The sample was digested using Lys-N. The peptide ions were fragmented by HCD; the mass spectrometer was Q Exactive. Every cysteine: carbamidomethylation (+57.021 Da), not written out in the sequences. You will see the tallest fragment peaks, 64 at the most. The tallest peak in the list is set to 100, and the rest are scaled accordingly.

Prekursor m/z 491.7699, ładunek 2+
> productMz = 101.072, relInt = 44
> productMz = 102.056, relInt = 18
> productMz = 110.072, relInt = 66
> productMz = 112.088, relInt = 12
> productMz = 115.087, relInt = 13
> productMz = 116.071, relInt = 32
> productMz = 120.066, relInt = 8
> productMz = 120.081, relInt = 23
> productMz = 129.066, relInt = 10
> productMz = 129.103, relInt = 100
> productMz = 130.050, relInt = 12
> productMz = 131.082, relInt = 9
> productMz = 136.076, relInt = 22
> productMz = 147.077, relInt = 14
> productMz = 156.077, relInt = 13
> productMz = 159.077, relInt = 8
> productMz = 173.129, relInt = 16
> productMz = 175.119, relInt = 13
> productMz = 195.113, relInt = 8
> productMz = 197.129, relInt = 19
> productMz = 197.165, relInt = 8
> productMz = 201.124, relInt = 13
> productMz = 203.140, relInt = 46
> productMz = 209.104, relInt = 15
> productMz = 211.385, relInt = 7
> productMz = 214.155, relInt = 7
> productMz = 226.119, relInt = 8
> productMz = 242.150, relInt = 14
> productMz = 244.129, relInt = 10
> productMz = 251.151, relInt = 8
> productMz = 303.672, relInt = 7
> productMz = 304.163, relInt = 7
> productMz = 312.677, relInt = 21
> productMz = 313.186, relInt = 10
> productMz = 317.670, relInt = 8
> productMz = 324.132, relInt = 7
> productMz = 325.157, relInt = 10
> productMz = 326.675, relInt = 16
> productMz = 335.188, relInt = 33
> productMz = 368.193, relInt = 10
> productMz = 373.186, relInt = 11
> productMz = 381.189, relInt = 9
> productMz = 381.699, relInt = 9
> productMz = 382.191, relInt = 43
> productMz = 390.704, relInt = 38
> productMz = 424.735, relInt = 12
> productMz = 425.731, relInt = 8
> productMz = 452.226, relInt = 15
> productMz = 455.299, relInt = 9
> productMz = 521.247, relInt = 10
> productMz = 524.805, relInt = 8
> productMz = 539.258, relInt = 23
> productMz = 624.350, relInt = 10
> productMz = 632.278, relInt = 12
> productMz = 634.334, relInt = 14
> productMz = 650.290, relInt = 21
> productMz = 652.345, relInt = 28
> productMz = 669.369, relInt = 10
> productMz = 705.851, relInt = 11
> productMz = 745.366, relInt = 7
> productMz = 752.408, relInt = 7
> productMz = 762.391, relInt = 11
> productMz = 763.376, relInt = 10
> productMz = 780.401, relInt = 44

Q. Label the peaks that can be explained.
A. y2 +LA 203.140; b2 +KD 244.129; b3 +H 381.189; b4 +A 452.226; b5 +S 539.258; b6 +I 652.345; b6++ 326.675; b7 +Q 780.401; b7++ 390.704; y3-H2O 313.186; b2-H2O 226.119; b5-H2O 521.247; b6-H2O 634.334; b6-H2O++ 317.670; b7-H2O 762.391; b7-NH3 763.376; b7-H2O++ 381.699; b7-NH3++ 382.191; a6 624.350; a7 752.408; int. DHA 324.132; Q immonium 101.072; H immonium 110.072

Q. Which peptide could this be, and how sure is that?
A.
1. KDHASIQLA: confident, 99%